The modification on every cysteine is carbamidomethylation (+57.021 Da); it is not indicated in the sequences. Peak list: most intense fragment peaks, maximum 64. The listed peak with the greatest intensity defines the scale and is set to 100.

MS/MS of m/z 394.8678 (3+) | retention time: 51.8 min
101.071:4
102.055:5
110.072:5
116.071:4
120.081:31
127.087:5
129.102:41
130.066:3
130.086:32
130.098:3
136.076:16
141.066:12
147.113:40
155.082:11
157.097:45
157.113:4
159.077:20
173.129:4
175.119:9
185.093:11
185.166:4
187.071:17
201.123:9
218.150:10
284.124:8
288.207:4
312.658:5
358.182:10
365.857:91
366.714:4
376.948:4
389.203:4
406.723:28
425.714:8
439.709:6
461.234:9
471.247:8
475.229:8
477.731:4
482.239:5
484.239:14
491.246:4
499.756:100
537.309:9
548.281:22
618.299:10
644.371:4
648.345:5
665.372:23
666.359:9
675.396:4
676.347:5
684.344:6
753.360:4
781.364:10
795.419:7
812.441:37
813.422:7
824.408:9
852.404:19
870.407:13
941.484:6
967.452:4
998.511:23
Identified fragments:
- y1 +K, 147.113
- y2 +A, 218.150
- y4 +RY, 537.309
- y5 +Q, 665.372
- y6 +F, 812.441
- y6 2+, 406.723
- y7 +E, 941.484
- y7 2+, 471.247
- y8 +G, 998.511
- y8 2+, 499.756
- y9 2+ +P, 548.281
- y9 3+, 365.857
- b2 +SP, 185.093
- y1-H2O, 129.102
- y1-NH3, 130.086
- y2-NH3, 201.123
- y5-NH3, 648.345
- y6-NH3, 795.419
- y8-NH3 2+, 491.246
- a2, 157.097
- internal PG-CO, 127.087
- internal PG, 155.082
- internal GE-CO, 159.077
- internal GE, 187.071
- internal PGE, 284.124
- imm(Q), 101.071
- imm(E), 102.055
- imm(F), 120.081
- imm(Y), 136.076
Rank 1: SPGEFQRYAK
Confidence: 99%
Calculated mass: 1181.5829 Da
Explained intensity: 74%
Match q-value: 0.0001
Protein: Prohibitin-2 (PHB2, P50085)
Residues: 4-13
Observed mass: 1181.582 Da

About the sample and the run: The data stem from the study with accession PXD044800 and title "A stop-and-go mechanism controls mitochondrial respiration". The sample material stems from Saccharomyces cerevisiae. Sample conditions: material: mitochondria. Proteolytic enzyme: trypsin. Data were collected on Orbitrap Exploris 480.